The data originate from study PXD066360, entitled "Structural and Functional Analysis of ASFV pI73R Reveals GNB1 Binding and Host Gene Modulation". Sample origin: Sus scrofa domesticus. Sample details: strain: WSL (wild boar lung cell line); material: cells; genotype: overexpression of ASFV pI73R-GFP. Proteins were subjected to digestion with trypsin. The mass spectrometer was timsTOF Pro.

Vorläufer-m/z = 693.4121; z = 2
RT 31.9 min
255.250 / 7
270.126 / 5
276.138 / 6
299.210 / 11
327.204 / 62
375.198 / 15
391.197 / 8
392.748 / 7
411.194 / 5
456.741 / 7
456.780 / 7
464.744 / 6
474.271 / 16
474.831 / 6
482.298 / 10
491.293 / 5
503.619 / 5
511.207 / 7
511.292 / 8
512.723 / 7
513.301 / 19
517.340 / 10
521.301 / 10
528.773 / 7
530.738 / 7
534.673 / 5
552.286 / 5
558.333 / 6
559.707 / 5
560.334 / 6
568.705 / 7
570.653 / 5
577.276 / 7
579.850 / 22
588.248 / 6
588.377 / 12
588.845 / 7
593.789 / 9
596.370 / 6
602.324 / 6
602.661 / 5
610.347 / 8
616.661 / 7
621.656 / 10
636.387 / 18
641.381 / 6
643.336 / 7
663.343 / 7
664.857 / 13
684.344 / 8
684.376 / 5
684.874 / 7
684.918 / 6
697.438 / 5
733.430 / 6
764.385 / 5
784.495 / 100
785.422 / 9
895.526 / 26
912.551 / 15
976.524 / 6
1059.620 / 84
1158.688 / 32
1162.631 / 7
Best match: NLVFQPVAELKK
Certainty: almost certain
Molecular formula: C65H108N16O17
Calculated monoisotopic mass: 1384.8078 Da
Error: +1.3 ppm
Bond coverage: 7 of 11
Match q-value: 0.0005
Observed mass: 1384.810 Da
Residues the ladder does not order: P6-V7, E9-K12
Fragment ions:
255.250 / 7 <unknown>
270.126 / 5 <unknown>
276.138 / 6 <unknown>
299.210 / 11 <a3>
327.204 / 62 <b3>
375.198 / 15 <unknown>
391.197 / 8 <unknown>
392.748 / 7 <y7 2+>
411.194 / 5 <unknown>
456.741 / 7 <unknown>
456.780 / 7 <y8 2+>
464.744 / 6 <unknown>
474.271 / 16 <b4>
474.831 / 6 <unknown>
482.298 / 10 <unknown>
491.293 / 5 <unknown>
503.619 / 5 <unknown>
511.207 / 7 <unknown>
511.292 / 8 <unknown>
512.723 / 7 <unknown>
513.301 / 19 <unknown>
517.340 / 10 <y4>
521.301 / 10 <y9-H2O 2+>
528.773 / 7 <unknown>
530.738 / 7 <unknown>
534.673 / 5 <unknown>
552.286 / 5 <unknown>
558.333 / 6 <unknown>
559.707 / 5 <unknown>
560.334 / 6 <unknown>
568.705 / 7 <unknown>
570.653 / 5 <unknown>
577.276 / 7 <unknown>
579.850 / 22 <y10 2+>
588.248 / 6 <unknown>
588.377 / 12 <y5>
588.845 / 7 <unknown>
593.789 / 9 <unknown>
596.370 / 6 <unknown>
602.324 / 6 <b5>
602.661 / 5 <unknown>
610.347 / 8 <unknown>
616.661 / 7 <unknown>
621.656 / 10 <unknown>
636.387 / 18 <y11 2+>
641.381 / 6 <unknown>
643.336 / 7 <unknown>
663.343 / 7 <unknown>
664.857 / 13 <unknown>
684.344 / 8 <unknown>
684.376 / 5 <unknown>
684.874 / 7 <unknown>
684.918 / 6 <unknown>
697.438 / 5 <unknown>
733.430 / 6 <unknown>
764.385 / 5 <unknown>
784.495 / 100 <y7>
785.422 / 9 <unknown>
895.526 / 26 <y8-NH3>
912.551 / 15 <y8>
976.524 / 6 <unknown>
1059.620 / 84 <y9>
1158.688 / 32 <y10>
1162.631 / 7 <unknown>